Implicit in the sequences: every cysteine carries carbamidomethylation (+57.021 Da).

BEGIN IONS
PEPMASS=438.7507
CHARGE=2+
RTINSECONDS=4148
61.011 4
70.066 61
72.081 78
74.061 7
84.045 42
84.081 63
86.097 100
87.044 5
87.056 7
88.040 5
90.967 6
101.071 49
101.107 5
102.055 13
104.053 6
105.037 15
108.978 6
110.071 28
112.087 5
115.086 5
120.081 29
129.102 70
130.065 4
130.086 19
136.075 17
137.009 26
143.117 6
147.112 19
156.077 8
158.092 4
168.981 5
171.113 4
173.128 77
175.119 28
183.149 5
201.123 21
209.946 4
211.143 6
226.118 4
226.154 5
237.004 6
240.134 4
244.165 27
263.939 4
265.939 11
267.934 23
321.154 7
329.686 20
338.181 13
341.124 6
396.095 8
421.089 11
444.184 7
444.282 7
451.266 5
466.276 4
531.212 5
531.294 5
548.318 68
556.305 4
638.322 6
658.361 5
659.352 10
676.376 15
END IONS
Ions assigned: 175.119 (y1 +R), 338.181 (y2 +Y), 451.266 (y3 +L), 548.318 (y4 +P), 676.376 (y5 +Q), 201.123 (b2 +SL), 158.092 (y1-NH3), 321.154 (y2-NH3), 531.294 (y4-NH3), 659.352 (y5-NH3), 173.128 (a2), 70.066 (immonium P), 84.045 (immonium Q-NH3), 86.097 (immonium L/I), 101.071 (immonium Q), 112.087 (immonium R-NH3), 136.075 (immonium Y)
Peptide call: SLQPLYR
Posterior probability: 99%
Other possibilities: none in contention
Elemental formula: C40H65N11O11
Calculated monoisotopic mass: 875.4865 Da
Matched intensity: 46%
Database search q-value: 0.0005
Neutral mass: 875.487 Da
Residues whose order the peaks leave open: S1-L2

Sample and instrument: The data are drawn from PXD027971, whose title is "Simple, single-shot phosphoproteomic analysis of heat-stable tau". Species in the dataset: Macaca mulatta and Rattus norvegicus. Recorded for this sample: material: dorsolateral prefrontal cortex; time: 28.6 years of age; age group: aged; extract: heat-stable fraction, total lysate (unenriched). Proteins were cut into peptides with trypsin. The instrument used was Q Exactive.